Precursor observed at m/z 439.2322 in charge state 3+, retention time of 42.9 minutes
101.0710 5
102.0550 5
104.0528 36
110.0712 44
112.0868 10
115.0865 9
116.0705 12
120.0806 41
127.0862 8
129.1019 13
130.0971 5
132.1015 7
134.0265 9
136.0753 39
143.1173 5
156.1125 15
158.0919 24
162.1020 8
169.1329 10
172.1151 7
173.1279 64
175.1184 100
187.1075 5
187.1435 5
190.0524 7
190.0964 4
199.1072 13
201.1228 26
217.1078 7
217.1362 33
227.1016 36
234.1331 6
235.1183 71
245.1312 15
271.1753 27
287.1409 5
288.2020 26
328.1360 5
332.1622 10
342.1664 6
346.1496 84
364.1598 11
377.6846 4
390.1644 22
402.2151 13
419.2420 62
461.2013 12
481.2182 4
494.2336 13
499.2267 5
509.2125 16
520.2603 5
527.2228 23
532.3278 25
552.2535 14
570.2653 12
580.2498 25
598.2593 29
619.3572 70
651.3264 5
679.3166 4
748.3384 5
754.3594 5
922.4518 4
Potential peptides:
1) HPEYAVSLMLR	confident, 99%
Precursor error: -0.5 ppm
Share of listed intensity explained: 80%
Cleavages seen: 9 of 10
From protein: Albumin (ALB, A0A6I9IHM8)
Species: Vicugna pacos
Order taken from the database: H1-P2
Matched peaks:
y1 175.1184
y2 288.2020
y3 419.2420
y4 532.3278
y5 619.3572
b2 235.1183
b3 364.1598
b4 527.2228
b5 598.2593
y1-NH3 158.0919
y2-NH3 271.1753
y3-NH3 402.2151
b2-H2O 217.1078
b3-H2O 346.1496
b4-H2O 509.2125
b5-H2O 580.2498
b6-H2O 679.3166
a4 499.2267
a5 570.2653
internal SL-CO 173.1279
internal VS 187.1075
internal PE-CO 199.1072
internal SL 201.1228
internal LM-CO 217.1362
internal PE 227.1016
internal LM 245.1312
internal SLM 332.1622
internal PEY 390.1644
internal PEYA 461.2013
imm(E) 102.0550
imm(M) 104.0528
imm(H) 110.0712
imm(R-NH3) 112.0868
imm(Y) 136.0753

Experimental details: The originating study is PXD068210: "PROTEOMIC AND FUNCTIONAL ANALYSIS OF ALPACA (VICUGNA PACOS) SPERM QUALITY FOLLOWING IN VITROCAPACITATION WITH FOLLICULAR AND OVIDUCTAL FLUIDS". Origin (species): Vicugna pacos. Experimental condition: material: follicular fluid; time: preovulatory (7-9 mm follicles). Digested with trypsin. Acquisition details: instrument Q Exactive, fragmentation HCD.